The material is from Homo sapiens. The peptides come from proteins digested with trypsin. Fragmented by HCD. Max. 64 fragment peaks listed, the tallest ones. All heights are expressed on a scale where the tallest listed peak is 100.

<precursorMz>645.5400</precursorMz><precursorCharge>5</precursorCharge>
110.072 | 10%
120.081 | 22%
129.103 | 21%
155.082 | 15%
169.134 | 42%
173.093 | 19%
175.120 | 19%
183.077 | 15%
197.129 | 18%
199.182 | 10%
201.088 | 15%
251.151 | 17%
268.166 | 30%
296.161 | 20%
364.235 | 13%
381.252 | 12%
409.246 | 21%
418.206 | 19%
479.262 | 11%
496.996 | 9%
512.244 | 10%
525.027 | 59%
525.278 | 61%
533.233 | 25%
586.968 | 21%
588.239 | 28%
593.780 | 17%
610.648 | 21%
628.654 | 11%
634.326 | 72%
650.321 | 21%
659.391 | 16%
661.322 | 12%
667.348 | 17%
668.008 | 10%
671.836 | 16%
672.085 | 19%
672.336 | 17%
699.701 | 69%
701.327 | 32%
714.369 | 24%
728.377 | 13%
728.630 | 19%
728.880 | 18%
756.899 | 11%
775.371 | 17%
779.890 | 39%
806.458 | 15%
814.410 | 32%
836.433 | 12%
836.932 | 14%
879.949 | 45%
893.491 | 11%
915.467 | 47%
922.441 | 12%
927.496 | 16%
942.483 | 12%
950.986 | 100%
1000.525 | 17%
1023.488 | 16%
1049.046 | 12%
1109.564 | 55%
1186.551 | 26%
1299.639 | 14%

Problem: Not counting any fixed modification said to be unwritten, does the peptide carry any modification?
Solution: No, none to report.

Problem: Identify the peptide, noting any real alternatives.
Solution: EAILLHFSTDPVAASIMKIYTFNKDQDR (90%)

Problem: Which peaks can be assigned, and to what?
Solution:
110.072 → Imm-H
120.081 → Imm-F
169.134 → internal PV-CO
173.093 → a2+
175.120 → y1+
183.077 → b2-H2O+
197.129 → internal PV
201.088 → b2+
251.151 → internal LH
268.166 → internal PVA
296.161 → b3-H2O+
364.235 → internal LLH
409.246 → b4-H2O+
418.206 → y3+
512.244 → y8++
533.233 → y4+
586.968 → y14+++
593.780 → y9++
610.648 → y15+++
634.326 → y16+++
650.321 → y10++
659.391 → b6-H2O+
661.322 → y5+
667.348 → y17+++
699.701 → y18+++
714.369 → y11++
775.371 → y6+
779.890 → y12++
806.458 → b7-H2O+
836.433 → y13++
836.932 → y13++ 13C
879.949 → y14++
893.491 → b8-H2O+
915.467 → y15++
922.441 → y7+
950.986 → y16++
1000.525 → y17++
1023.488 → y8+
1049.046 → y18++
1109.564 → b10-H2O+
1186.551 → y9+
1299.639 → y10+

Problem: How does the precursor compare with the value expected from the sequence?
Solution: The calculated m/z is 645.5349, so the error is +7.8 ppm.

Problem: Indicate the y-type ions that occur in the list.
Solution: y1, y3, y4, y5, y6, y7, y8, y9, y10, y11, y12, y13, y14, y15, y16, y17 and y18.

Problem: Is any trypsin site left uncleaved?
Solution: Yes; the enzyme missed 2, after K18 and K24.